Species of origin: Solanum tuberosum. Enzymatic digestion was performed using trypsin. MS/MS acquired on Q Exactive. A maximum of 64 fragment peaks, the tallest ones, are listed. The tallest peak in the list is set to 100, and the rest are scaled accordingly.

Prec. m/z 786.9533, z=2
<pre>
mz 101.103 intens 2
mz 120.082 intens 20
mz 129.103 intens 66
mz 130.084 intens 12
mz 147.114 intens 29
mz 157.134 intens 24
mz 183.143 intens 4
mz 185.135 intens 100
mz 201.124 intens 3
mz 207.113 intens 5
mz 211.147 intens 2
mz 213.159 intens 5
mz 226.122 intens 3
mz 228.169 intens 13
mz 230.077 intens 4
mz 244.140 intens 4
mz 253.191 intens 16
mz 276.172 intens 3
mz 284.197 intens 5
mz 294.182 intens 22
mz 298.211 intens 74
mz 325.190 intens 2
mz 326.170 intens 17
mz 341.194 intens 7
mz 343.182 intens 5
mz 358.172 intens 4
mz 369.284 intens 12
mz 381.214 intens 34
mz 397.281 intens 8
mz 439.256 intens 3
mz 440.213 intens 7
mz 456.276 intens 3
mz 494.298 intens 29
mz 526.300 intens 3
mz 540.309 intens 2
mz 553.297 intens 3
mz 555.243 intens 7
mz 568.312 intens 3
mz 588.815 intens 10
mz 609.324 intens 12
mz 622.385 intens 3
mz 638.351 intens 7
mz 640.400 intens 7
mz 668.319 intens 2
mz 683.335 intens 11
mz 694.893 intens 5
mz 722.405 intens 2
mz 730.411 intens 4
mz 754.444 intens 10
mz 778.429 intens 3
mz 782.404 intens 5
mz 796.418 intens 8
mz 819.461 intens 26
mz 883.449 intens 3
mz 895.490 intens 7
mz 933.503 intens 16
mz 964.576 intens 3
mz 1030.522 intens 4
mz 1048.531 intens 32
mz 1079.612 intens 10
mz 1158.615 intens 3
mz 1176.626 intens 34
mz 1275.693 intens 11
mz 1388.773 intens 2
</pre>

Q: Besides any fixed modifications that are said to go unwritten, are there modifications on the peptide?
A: No modification to report.

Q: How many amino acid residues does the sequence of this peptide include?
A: The peptide has 14 residues.

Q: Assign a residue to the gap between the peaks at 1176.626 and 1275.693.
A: The spacing comes out at 99.067. That corresponds to valine (V), residue mass 99.068.

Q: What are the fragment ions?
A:
y1 +K: 147.114
y2 +F: 294.182
y3 +S: 381.214
y4 +I: 494.298
y5 +D: 609.324
y6 +L: 722.405
y7 +P: 819.461
y8 +N: 933.503
y9 +D: 1048.531
y10 +K: 1176.626
y10++: 588.815
y11 +V: 1275.693
y11++: 638.351
y12 +L: 1388.773
y12++: 694.893
y13++ +A: 730.411
b3 +LAL: 298.211
b4 +V: 397.281
b6 +KD: 640.400
b7 +N: 754.444
b9 +PL: 964.576
b10 +D: 1079.612
b10++: 540.309
y1-H2O: 129.103
y1-NH3: 130.084
y2-H2O: 276.172
y9-H2O: 1030.522
y10-H2O: 1158.615
a2: 157.134
a4: 369.284
internal IS: 201.124
internal LV: 213.159
internal VK: 228.169
internal DN: 230.077
internal ALV: 284.197
internal PLD: 326.170
internal KDN: 358.172
internal PLDI: 439.256
internal DNPL: 440.213
immonium F: 120.082

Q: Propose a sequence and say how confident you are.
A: LALVKDNPLDISFK
Certainty: very strong, 99%

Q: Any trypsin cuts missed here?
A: Missed after K5; count 1.

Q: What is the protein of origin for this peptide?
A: Serine protease inhibitor 1 (P58514), residues 205 to 218; number of other genes with the same peptide: 1.

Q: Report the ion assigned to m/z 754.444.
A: Identity of m/z 754.444: b7 - the first 7 residues (LALVKDN), charge 1+.

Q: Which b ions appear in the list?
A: b3, b4, b6, b7, b9 and b10.